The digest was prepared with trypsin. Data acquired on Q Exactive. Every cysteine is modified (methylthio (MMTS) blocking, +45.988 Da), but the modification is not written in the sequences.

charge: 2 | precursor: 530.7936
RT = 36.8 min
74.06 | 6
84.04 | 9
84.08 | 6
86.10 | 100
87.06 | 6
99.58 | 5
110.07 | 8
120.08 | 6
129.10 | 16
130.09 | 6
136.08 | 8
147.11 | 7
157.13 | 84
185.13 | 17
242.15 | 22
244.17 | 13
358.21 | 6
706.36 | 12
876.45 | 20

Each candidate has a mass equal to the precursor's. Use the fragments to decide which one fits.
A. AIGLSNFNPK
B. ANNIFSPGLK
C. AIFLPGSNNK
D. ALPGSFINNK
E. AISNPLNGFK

(A)

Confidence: 0.99
Marked peaks:
| m/z | ion |
|---|---|
| 84.08 | Imm-K-NH3 |
| 86.10 | Imm-L/I |
| 87.06 | Imm-N |
| 120.08 | Imm-F |
| 129.10 | y1-H2O |
| 130.09 | y1-NH3 |
| 147.11 | y1 |
| 157.13 | a2 |
| 185.13 | b2 |
| 242.15 | b3 |
| 244.17 | y2 |
| 358.21 | y3 |
| 706.36 | y6 |
| 876.45 | y8 |